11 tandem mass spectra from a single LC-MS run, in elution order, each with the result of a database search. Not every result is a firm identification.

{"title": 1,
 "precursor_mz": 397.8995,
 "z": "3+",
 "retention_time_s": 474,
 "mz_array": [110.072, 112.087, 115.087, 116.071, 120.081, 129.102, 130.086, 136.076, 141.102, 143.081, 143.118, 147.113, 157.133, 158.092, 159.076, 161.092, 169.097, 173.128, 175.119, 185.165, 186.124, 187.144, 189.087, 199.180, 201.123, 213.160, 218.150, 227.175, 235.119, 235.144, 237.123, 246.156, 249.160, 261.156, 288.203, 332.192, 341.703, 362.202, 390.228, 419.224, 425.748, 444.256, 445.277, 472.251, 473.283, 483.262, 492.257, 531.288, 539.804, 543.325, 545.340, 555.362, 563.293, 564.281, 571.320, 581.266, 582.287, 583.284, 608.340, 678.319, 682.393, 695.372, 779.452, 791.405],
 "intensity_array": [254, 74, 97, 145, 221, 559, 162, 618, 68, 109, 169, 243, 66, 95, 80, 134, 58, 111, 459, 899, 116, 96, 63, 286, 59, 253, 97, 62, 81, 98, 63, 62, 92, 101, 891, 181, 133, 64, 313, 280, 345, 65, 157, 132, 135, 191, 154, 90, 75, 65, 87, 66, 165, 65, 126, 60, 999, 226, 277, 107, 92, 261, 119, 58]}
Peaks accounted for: 288.203 (y2), 175.119 (y1), 425.748 (y7++), 390.228 (y6++), 199.180 (a2), 110.072 (immonium H), 483.262 (y8++), 492.257 (internal-PHK(+14.02)D), 341.703 (y5++), 779.452 (y6), 158.092 (y1-NH3), 682.393 (y5), 531.288 (y9-NH3++), 545.340 (y4), 539.804 (y9++), 112.087 (immonium R-NH3), 227.175 (b2)
First choice: ILDAPHK(+14.02)DLR
Conf.: tentative
Runners-up: ILDAPHKD(+14.02)LR, speculative

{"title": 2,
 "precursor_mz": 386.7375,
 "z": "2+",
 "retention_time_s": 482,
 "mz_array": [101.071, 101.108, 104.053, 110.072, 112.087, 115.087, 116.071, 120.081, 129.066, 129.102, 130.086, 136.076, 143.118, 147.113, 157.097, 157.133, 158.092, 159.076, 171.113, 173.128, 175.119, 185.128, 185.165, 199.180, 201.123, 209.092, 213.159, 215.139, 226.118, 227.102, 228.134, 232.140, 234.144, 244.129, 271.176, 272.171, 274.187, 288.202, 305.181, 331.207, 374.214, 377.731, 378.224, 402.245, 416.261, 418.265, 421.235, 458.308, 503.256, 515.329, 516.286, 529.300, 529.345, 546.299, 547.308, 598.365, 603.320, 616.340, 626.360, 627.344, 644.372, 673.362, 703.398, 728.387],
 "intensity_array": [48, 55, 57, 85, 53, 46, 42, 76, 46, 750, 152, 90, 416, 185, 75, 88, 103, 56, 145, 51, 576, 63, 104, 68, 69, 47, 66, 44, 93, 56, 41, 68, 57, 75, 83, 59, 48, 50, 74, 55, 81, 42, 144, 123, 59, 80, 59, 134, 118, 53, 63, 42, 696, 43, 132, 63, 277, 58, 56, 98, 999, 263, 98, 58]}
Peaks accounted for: 644.372 (y6), 529.345 (y5), 175.119 (y1), 378.224 (precursor-NH3++), 458.308 (y4), 158.092 (y1-NH3), 627.344 (y6-NH3), 226.118 (b2-H2O), 271.176 (y2-NH3), 244.129 (b2), 227.102 (b2-NH3), 101.108 (a1), 112.087 (immonium R-NH3), 288.202 (y2), 377.731 (precursor-H2O++)
First choice: KN(+0.98)AGILR
Conf.: good
Runners-up: KN(+0.98)AGLLR, speculative
Backbone bonds with an ion: 5 of 6; Order not shown by the fragments: G4-I5

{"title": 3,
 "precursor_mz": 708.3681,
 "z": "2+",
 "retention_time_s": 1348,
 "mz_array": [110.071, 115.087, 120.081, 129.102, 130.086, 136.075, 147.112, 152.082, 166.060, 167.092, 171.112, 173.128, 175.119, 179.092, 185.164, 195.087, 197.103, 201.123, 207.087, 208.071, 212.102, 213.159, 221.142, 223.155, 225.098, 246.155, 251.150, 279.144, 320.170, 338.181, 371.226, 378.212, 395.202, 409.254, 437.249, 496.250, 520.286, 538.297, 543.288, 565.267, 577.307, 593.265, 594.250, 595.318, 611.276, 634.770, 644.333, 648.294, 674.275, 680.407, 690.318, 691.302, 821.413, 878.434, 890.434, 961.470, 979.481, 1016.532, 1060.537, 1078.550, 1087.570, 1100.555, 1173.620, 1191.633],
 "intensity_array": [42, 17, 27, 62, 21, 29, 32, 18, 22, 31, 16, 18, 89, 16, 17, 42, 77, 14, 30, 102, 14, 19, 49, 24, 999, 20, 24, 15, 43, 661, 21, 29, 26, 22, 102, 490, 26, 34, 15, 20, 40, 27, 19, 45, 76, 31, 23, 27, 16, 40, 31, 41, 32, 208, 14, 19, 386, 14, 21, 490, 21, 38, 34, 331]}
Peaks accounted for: 225.098 (b2), 338.181 (b3), 496.250 (y4), 1078.550 (y10), 979.481 (y9), 1191.633 (y11), 878.434 (y8), 437.249 (b4), 175.119 (y1), 197.103 (a2), 611.276 (y5), 595.318 (b6), 320.170 (b3-H2O), 110.071 (immonium H), 691.302 (y6-NH3), 577.307 (b6-H2O), 538.297 (b5), 1173.620 (y11-H2O), 821.413 (y7), 690.318 (y6-H2O), 207.087 (b2-H2O), 136.075 (immonium Y), 593.265 (y5-H2O), 520.286 (b5-H2O), 395.202 (y3), 251.150 (internal-HI), 223.155 (internal-HI-CO), 409.254 (a4), 371.226 (internal-IVTG), 1060.537 (y10-H2O), 594.250 (y5-NH3), 961.470 (y9-H2O), 213.159 (internal-IV), 173.128 (internal-VT-CO), 185.164 (internal-IV-CO), 171.112 (internal-GL), 201.123 (internal-VT)
First choice: SHIVTGLPDTYGR
Conf.: firm
Backbone bonds with an ion: 9 of 12; Termini: one end was not made by the enzyme; Order not shown by the fragments: S1-H2, L7-P8, Y11-G12

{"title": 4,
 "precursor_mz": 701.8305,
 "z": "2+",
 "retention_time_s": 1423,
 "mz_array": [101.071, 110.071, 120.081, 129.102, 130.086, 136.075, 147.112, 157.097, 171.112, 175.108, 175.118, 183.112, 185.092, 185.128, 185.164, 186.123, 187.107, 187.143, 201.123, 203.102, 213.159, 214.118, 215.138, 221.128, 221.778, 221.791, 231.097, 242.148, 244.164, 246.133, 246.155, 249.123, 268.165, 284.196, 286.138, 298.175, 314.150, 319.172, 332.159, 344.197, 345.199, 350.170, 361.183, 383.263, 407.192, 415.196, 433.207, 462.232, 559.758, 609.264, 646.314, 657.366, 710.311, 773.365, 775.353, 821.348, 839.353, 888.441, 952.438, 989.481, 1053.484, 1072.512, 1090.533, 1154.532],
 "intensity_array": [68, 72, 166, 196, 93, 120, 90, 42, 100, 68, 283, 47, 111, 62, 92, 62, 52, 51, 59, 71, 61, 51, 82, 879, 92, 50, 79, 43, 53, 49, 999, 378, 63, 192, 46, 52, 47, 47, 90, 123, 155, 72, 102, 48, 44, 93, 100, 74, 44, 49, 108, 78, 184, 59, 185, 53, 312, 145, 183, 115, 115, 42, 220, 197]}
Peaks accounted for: 246.155 (y2), 221.128 (a2), 249.123 (b2), 839.353 (y7), 175.118 (y1), 1090.533 (y10-CH4SO), 1154.532 (y10), 775.353 (y7-CH4SO), 710.311 (y6), 952.438 (y8), 120.081 (immonium F), 888.441 (y8-CH4SO), 1053.484 (y9), 989.481 (y9-CH4SO), 185.092 (internal-TT-H2O), 646.314 (y6-CH4SO), 361.183 (y3), 433.207 (b4-H2O), 332.159 (b3-H2O), 215.138 (internal-TL), 231.097 (internal-ET), 462.232 (y4), 350.170 (b3), 203.102 (internal-TT), 175.108 (internal-TT-CO), 821.348 (y7-H2O), 187.143 (internal-TL-CO), 609.264 (y5)
First choice: TFTTLETM(+15.99)TN(+0.98)AR
Conf.: firm
Backbone bonds with an ion: 10 of 11; Order not shown by the fragments: T1-F2

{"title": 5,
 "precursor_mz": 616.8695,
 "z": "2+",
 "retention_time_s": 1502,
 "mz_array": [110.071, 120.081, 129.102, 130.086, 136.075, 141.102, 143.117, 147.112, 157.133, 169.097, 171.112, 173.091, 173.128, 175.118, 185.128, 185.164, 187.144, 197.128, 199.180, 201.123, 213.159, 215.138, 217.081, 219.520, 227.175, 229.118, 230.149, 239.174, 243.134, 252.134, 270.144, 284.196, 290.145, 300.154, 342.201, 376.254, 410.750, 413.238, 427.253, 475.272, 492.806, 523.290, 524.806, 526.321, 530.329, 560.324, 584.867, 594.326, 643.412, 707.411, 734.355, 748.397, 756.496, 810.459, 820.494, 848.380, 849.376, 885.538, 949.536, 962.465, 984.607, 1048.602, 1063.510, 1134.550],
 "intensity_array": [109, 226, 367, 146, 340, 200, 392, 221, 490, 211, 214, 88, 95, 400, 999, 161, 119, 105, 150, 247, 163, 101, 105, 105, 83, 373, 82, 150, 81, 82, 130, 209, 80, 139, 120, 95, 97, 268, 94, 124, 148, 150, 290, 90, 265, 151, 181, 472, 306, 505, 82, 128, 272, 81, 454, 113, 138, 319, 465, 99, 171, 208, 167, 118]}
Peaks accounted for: 185.128 (b2), 707.411 (y6), 157.133 (a2), 594.326 (y5), 949.536 (y8), 820.494 (y7), 143.117 (internal-AV-CO), 229.118 (internal-VE), 129.102 (y1-H2O), 885.538 (y8-CH4SO), 643.412 (y6-CH4SO), 524.806 (y9++), 756.496 (y7-CH4SO), 413.238 (b4), 530.329 (y5-CH4SO), 201.123 (internal-VE-CO), 147.112 (y1), 171.112 (internal-AV), 284.196 (b3), 1048.602 (y9), 584.867 (precursor-CH4SO++), 984.607 (y9-CH4SO), 560.324 (y10++), 523.290 (y4), 199.180 (internal-LL-CO), 492.806 (y9-CH4SO++), 130.086 (y1-NH3), 300.154 (internal-AVE), 475.272 (y8++), 342.201 (internal-VEL), 215.138 (internal-EL-CO), 410.750 (y7++), 376.254 (y3), 427.253 (internal-ELLA), 526.321 (b5), 227.175 (internal-LL), 230.149 (internal-SK(+14.02)), 243.134 (internal-EL)
First choice: IAVELLAM(+15.99)SK(+14.02)K
Conf.: good
Backbone bonds with an ion: 9 of 10; Order not shown by the fragments: S9-K10

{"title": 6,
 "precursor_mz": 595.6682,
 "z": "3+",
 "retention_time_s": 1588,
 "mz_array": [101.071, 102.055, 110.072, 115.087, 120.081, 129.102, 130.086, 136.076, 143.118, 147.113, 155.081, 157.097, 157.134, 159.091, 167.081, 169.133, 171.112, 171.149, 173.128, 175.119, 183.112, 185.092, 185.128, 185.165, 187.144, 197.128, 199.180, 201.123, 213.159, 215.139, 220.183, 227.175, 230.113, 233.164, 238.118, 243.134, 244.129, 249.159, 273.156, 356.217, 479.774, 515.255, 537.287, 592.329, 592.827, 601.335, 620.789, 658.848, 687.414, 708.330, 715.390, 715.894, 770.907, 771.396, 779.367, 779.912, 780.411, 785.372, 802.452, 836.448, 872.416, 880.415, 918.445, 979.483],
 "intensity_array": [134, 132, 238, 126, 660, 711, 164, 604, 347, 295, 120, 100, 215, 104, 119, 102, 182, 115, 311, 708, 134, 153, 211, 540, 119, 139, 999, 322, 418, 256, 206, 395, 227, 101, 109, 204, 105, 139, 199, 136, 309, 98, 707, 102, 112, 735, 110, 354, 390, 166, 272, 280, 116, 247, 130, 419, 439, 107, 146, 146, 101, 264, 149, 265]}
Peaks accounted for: 199.180 (a2), 601.335 (y10++), 175.119 (y1), 537.287 (y9++), 780.411 (y13++ isotope), 779.912 (y13++), 227.175 (b2), 687.414 (y6), 658.848 (y11++), 479.774 (y8++), 715.894 (y12++ isotope), 715.390 (y12++), 771.396 (y13-NH3++), 836.448 (y14++), 356.217 (b3), 102.055 (immonium E), 770.907 (y13-H2O++), 592.827 (y10-NH3++), 592.329 (y10-H2O++), 515.255 (internal-DKN(+0.98)R)
First choice: IIELDKN(+0.98)RN(+0.98)NVVLSR
Conf.: good
Backbone bonds with an ion: 9 of 14; Order not shown by the fragments: R8-N9, N10-S14

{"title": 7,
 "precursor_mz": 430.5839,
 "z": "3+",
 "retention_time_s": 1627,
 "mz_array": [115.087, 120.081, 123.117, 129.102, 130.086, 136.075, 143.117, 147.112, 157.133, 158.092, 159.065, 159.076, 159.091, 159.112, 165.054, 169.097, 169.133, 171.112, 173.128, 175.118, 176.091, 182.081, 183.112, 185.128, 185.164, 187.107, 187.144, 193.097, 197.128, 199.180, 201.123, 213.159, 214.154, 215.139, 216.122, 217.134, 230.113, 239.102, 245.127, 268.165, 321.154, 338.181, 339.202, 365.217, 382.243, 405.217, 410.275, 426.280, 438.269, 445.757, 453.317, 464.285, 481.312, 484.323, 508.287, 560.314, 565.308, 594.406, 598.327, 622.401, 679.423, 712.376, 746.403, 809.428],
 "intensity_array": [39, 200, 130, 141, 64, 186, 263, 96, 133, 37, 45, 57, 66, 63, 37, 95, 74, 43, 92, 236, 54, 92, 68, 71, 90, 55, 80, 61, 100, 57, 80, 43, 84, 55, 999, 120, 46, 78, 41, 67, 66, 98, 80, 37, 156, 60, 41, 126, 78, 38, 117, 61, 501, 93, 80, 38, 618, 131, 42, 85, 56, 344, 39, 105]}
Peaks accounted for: 565.308 (y5), 481.312 (b5), 712.376 (y6), 143.117 (internal-AV-CO), 175.118 (y1), 120.081 (immonium F), 136.075 (immonium Y), 382.243 (b4), 217.134 (internal-PF-CO), 453.317 (a5), 809.428 (y7), 197.128 (b2-NH3), 338.181 (y2), 169.097 (internal-PA), 214.154 (b2), 508.287 (y4), 183.112 (b4-NH3++), 268.165 (internal-PAV), 321.154 (y2-NH3), 464.285 (b5-NH3), 405.217 (y7++), 171.112 (internal-AV), 410.275 (internal-K(+14.02)PAV), 245.127 (internal-PF), 158.092 (y1-NH3), 365.217 (b4-NH3)
First choice: AK(+14.02)PAVPFGGIYR
Conf.: good
Backbone bonds with an ion: 8 of 11; Order not shown by the fragments: A1-K2, P3-A4, G9-I10

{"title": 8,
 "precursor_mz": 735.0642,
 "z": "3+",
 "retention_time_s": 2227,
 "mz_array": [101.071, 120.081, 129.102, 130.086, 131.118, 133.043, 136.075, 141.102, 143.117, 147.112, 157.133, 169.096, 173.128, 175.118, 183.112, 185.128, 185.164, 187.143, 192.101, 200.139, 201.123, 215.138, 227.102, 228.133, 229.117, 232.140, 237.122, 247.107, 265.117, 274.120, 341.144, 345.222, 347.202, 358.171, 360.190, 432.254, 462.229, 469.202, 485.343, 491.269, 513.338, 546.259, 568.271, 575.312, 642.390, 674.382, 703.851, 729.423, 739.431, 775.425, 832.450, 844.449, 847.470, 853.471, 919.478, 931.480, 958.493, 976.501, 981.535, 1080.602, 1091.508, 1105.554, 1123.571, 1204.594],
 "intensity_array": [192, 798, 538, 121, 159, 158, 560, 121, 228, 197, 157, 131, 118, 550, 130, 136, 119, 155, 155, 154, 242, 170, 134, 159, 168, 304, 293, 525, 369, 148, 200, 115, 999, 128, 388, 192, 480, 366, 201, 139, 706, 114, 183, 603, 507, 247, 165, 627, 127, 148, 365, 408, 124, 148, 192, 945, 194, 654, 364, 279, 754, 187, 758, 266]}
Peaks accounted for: nothing assigned
First choice: no reliable match

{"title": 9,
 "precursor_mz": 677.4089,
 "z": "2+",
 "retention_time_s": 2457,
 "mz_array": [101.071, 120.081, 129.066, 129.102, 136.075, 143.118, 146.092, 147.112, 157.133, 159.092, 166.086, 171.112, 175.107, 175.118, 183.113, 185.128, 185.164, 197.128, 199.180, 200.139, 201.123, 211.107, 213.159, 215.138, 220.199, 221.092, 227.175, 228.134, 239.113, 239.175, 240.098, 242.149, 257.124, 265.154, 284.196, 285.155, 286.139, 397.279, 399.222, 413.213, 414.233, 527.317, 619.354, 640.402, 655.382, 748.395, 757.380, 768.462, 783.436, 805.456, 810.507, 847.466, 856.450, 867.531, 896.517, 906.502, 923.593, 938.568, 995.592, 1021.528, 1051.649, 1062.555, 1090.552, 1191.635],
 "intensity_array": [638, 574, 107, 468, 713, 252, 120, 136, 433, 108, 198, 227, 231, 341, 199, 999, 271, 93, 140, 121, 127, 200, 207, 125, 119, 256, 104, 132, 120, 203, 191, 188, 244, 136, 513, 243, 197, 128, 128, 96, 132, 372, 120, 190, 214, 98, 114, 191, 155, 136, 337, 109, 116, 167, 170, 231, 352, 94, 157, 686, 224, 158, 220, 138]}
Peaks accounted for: 185.128 (b2), 101.071 (immonium Q), 284.196 (b3), 157.133 (a2), 923.593 (b9), 810.507 (b8), 285.155 (y3-H2O), 175.107 (y2), 1051.649 (b10), 286.139 (y3-NH3), 640.402 (b6), 414.233 (internal-LKDG), 399.222 (internal-DGLL), 397.279 (b4), 413.213 (y4-H2O)
First choice: IAVLKDGLLQQVG
Conf.: firm
Backbone bonds with an ion: 8 of 12; Termini: one end was not made by the enzyme; Order not shown by the fragments: I1-A2, K5-D6, G7-L8, V12-G13

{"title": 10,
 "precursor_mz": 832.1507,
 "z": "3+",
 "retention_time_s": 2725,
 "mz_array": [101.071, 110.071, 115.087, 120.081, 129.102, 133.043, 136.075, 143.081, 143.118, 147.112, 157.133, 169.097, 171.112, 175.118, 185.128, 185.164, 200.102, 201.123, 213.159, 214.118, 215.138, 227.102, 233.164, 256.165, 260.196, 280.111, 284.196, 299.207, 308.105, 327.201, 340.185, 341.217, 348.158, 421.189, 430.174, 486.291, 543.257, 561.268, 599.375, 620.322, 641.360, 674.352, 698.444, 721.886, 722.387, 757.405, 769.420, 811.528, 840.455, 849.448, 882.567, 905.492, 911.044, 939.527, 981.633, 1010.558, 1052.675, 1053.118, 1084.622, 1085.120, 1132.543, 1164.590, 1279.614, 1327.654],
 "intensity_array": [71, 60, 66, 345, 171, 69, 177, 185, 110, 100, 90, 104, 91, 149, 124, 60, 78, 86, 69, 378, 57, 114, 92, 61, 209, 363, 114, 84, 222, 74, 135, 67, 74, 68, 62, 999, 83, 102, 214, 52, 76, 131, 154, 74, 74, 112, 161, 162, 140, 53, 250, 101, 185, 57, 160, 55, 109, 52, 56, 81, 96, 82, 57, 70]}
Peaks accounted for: 486.291 (y4), 214.118 (b3), 882.567 (y8), 599.375 (y5), 260.196 (y2), 143.081 (b2), 911.044 (y18++), 129.102 (y1-H2O), 811.528 (y7), 981.633 (y9), 698.444 (y6), 340.185 (internal-IPE), 674.352 (b7), 185.128 (internal-AL), 227.102 (internal-PE), 284.196 (internal-VAL), 757.405 (b16++), 143.118 (internal-AV-CO), 1052.675 (y10), 561.268 (b6), 147.112 (y1), 171.112 (internal-AV), 157.133 (internal-AL-CO), 201.123 (internal-LS), 299.207 (a4), 543.257 (b6-H2O), 1085.120 (y21++ isotope), 200.102 (internal-AQ), 722.387 (b15++ isotope), 348.158 (internal-LSM(+15.99)), 721.886 (b15++), 327.201 (b4), 101.071 (immonium Q), 213.159 (internal-LV), 341.217 (internal-PTK(+14.02)), 115.087 (a2), 256.165 (internal-AAL), 185.164 (internal-LV-CO), 939.527 (b20-H2O++), 1084.622 (y21++)
First choice: AAALSM(+15.99)IPTK(+14.02)TGAAQAVALVIPELK
Conf.: fair

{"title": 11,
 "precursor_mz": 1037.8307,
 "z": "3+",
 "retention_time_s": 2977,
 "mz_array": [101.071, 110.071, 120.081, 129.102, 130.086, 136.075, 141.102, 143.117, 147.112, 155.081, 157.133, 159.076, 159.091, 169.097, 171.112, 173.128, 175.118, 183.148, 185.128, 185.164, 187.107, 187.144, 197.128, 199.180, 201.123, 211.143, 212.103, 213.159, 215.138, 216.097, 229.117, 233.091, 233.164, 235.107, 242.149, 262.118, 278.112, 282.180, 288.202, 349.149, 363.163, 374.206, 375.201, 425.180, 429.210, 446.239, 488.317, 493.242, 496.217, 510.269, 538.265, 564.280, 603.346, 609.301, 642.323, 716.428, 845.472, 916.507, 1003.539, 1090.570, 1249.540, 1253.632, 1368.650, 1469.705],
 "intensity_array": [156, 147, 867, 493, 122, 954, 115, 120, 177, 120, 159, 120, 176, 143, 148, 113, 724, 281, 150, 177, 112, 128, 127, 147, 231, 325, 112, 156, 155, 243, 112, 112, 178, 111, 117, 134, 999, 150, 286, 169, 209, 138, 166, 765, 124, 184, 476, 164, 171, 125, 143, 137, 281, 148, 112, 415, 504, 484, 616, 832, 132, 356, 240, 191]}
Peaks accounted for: 278.112 (b2), 136.075 (immonium Y), 120.081 (immonium F), 1090.570 (y10), 425.180 (b3), 175.118 (y1), 1003.539 (y9), 845.472 (y7), 916.507 (y8), 488.317 (y4), 716.428 (y6), 1253.632 (y11), 211.143 (internal-PL), 288.202 (y2), 183.148 (internal-PL-CO), 603.346 (y5), 216.097 (internal-GTG), 1368.650 (y12), 201.123 (internal-SL), 1469.705 (y13), 446.239 (internal-NFIA), 375.201 (internal-NFI), 157.133 (internal-IA-CO), 282.180 (internal-IAP), 185.128 (internal-IA), 609.301 (b5), 169.097 (internal-AP), 538.265 (b4), 374.206 (internal-PLY), 262.118 (internal-NF), 510.269 (a4), 159.076 (internal-GT), 141.102 (internal-AP-CO), 173.128 (internal-SL-CO), 229.117 (internal-LD)
First choice: YNFIAPLYGTGAGSNDTDYSSAELDSLLR via the M+1 peak
Conf.: firm
Backbone bonds with an ion: 16 of 28; Order not shown by the fragments: Y1-N2, P6-D16, S26-L27

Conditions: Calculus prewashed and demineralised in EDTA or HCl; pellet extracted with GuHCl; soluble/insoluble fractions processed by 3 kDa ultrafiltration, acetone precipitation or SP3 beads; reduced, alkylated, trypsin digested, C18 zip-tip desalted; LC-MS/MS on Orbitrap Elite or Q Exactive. Recorded for this sample: organism: Homo sapiens; material: ancient dental calculus; protein fraction: insoluble (GuHCl). The protein sample was treated with trypsin for digestion.